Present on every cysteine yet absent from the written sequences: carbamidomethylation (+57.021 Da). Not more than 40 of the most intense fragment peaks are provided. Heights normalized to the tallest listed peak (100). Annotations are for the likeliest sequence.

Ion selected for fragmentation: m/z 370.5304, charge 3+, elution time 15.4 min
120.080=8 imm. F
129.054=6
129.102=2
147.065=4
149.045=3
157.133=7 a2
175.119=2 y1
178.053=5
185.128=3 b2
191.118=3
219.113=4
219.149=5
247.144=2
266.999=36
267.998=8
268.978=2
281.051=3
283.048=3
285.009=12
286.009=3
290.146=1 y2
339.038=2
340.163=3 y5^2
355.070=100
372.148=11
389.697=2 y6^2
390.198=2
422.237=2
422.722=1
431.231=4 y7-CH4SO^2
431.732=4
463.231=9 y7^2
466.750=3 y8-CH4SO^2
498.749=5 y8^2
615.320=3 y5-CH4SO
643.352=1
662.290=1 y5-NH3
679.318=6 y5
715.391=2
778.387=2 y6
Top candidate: LAFVNKM(+15.99)DR, probability 70%; or IAFVNKM(+15.99)DR, probability 30%
I/L variants: identical fragment masses.
Neutral mass: 1108.569 Da

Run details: Recorded for this sample: material: biological traces on historical clothing; extract: SDS-PAGE single band, trypsin digest. Proteins were proteolysed with trypsin. The mass spectrometer used for acquisition was Orbitrap Astral.